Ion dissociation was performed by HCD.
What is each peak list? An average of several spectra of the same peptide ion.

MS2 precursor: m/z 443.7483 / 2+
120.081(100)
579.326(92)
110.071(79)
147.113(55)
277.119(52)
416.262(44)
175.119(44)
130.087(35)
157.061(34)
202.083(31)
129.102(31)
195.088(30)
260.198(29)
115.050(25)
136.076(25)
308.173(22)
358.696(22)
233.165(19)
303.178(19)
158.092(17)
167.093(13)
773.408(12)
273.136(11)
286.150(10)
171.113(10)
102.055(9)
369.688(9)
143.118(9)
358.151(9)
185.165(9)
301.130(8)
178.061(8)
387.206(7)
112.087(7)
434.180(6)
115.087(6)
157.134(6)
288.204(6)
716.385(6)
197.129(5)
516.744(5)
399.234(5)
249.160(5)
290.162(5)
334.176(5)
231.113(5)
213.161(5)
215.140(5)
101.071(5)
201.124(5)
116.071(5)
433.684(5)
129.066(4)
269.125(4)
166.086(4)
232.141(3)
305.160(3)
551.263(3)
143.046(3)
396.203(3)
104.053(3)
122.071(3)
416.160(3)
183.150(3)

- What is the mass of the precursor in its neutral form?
  The expression (m/z − 1.00728) × 2 evaluates to 885.482 Da.

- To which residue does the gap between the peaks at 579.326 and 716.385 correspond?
  The distance between the peaks is 137.059, which fits the residue mass of histidine (H), 137.059.

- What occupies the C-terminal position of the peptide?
  R = arginine.

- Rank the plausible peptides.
    LGHYLGAR, 99%

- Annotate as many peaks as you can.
  175.119 -> y1+ | 303.178 -> y3+ | 416.262 -> y4+ | 579.326 -> y5+ | 716.385 -> y6+ | 358.696 -> y6++ | 773.408 -> y7+ | 387.206 -> y7++ | 171.113 -> b2+ | 308.173 -> b3+ | 158.092 -> y1-NH3+ | 286.150 -> y3-NH3+ | 399.234 -> y4-NH3+ | 143.118 -> a2+ | 334.176 -> internal YLG | 358.151 -> internal GHY | 110.071 -> imm(H) | 112.087 -> imm(R-NH3) | 136.076 -> imm(Y)

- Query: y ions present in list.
  y1, y3, y4, y5, y6 and y7.

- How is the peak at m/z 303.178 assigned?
  The peak at m/z 303.178 belongs to y3+, i.e. the last 3 residues (GAR), charge 1+.

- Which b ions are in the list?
  b2 and b3.